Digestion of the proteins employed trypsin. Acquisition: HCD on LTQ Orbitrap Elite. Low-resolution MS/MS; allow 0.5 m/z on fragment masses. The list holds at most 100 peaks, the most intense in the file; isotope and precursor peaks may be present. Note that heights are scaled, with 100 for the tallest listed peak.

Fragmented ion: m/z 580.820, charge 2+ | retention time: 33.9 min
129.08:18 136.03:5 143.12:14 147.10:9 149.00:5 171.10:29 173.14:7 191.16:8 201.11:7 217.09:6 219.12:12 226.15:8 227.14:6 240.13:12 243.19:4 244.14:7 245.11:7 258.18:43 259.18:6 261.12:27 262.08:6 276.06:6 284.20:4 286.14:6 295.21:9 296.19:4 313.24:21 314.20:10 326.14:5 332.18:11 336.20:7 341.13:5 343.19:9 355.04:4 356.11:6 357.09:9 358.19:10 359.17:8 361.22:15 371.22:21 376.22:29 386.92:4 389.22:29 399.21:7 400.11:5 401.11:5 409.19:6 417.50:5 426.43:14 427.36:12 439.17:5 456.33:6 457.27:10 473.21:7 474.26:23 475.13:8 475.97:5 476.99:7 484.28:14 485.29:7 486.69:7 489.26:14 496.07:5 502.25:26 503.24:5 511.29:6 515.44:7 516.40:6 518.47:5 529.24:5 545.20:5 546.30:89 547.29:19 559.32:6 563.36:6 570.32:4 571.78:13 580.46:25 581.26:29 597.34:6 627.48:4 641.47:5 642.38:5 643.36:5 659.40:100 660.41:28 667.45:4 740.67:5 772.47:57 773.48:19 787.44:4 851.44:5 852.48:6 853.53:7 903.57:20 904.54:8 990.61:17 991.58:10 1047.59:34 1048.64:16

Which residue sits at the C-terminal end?
K (lysine).

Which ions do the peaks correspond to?
y_1-H2O+ (129.08), a_2+ (143.12), y_1+ (147.10), b_2+ (171.10), b_3-H2O+ (240.13), y_2-H2O+ (243.19), y_2-NH3+ (244.14), b_3+ (258.18), y_2+ (261.12), y_3-H2O+ (358.19), a_4+ (361.22), b_4-H2O+ (371.22), y_3+ (376.22), b_4+ (389.22), a_5+ (474.26), b_5-H2O+ (484.28), y_4+ (489.26), b_5+ (502.25), b_5+ iso1 (503.24), y_5+ (546.30), y_5+ iso1 (547.29), parent-H2O++ (571.78), b_6-H2O+ (597.34), y_6-H2O+ (641.47), y_6+ (659.40), y_6+ iso1 (660.41), y_7+ (772.47), y_7+ iso1 (773.48), y_8+ (903.57), y_8+ iso1 (904.54), y_9+ (990.61), y_9+ iso1 (991.58), y_10+ (1047.59), y_10+ iso1 (1048.64)

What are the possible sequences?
{"LGSMIIGIDNK": 0.99}

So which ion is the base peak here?
The ion y_6+ accounts for m/z 659.40: the last 6 residues (IGIDNK), charge 1+.